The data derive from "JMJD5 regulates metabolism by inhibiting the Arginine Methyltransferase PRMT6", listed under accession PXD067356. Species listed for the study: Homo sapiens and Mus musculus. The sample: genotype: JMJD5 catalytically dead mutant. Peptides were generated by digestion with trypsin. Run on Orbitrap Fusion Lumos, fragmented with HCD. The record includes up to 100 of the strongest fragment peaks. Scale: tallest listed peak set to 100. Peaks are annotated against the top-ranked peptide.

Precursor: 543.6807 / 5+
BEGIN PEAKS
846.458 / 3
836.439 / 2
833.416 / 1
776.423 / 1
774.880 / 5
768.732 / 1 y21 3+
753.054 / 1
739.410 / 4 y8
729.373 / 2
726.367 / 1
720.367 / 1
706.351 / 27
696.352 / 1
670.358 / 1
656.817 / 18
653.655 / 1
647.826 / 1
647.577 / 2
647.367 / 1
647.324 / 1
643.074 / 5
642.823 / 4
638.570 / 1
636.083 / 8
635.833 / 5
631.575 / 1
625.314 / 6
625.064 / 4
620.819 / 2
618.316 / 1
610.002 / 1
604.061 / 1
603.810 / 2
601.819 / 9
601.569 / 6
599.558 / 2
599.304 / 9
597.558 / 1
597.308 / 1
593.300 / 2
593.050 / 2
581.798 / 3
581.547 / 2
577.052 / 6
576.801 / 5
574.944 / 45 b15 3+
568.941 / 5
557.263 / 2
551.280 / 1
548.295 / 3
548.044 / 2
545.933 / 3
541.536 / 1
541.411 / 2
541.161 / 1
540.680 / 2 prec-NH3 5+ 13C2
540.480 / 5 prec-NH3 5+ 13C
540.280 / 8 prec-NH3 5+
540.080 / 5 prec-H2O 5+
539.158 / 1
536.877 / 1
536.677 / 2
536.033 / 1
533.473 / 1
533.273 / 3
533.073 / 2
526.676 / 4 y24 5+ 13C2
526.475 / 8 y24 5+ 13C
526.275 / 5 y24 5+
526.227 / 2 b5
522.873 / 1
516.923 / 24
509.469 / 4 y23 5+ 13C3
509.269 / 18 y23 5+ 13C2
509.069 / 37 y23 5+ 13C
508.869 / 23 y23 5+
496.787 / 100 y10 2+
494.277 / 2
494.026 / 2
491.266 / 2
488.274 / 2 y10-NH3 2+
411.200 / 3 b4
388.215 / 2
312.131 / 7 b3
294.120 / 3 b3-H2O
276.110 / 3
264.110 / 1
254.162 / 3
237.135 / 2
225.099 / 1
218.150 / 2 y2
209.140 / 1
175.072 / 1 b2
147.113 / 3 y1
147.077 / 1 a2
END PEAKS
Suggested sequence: SSHVDSEQPRSLQRDPRPAGPAQAK
Assignment confidence: strong, 90%
Modified residues: none
Formula: C112H184N40O39
Monoisotopic mass: 2713.3644 Da
Precursor mass error: +1.0 ppm
Matched intensity: 55%